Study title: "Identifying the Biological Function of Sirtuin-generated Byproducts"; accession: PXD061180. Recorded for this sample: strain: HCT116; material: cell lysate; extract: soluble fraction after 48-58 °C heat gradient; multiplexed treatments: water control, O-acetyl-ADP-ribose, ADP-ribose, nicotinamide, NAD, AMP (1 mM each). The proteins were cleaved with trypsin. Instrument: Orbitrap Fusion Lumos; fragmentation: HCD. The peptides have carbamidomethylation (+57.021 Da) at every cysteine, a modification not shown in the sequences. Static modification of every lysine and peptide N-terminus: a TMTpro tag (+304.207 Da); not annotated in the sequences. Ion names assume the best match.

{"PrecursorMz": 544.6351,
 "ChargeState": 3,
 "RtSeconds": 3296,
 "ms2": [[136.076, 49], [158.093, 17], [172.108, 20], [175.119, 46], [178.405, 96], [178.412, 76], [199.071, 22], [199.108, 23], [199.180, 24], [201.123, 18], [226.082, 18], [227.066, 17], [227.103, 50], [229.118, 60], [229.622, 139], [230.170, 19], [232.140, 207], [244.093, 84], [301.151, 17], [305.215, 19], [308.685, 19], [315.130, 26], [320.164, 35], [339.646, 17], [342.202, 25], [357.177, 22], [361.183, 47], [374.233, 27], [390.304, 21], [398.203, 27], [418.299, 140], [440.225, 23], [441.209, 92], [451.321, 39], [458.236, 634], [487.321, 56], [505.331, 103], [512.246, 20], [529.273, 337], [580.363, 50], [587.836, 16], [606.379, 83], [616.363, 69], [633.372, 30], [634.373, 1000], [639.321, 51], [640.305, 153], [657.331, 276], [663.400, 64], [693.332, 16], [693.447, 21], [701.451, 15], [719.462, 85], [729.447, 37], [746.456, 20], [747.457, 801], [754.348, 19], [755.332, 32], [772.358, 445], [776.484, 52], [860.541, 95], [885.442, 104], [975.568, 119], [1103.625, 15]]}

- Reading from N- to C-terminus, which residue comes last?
  Arginine, R.

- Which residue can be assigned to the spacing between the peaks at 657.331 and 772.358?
  Measured gap 115.027 versus residue mass 115.027: a match to aspartate (D).

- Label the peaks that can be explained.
    175.119 y1
  232.140 y2
  361.183 y3
  458.236 y4
  229.622 y4(2+)
  529.273 y5
  657.331 y6
  772.358 y7
  885.442 y8
  418.299 b1
  505.331 b2
  634.373 b3
  747.457 b4
  860.541 b5
  975.568 b6
  1103.625 b7
  158.093 y1-17
  440.225 y4-18
  441.209 y4-17
  512.246 y5-17
  639.321 y6-18
  640.305 y6-17
  320.164 y6-18(2+)
  754.348 y7-18
  755.332 y7-17
  487.321 b2-18
  616.363 b3-18
  729.447 b4-18
  390.304 a1
  606.379 a3
  719.462 a4
  199.108 int PE-28
  201.123 int LD-28
  227.103 int PE
  229.118 int LD
  244.093 int DQ
  315.130 int DQA
  342.202 int LLD
  357.177 int LDQ
  305.215 intact tag

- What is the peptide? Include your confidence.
  LSELLDQAPEGR
Estimated confidence: secure, 99%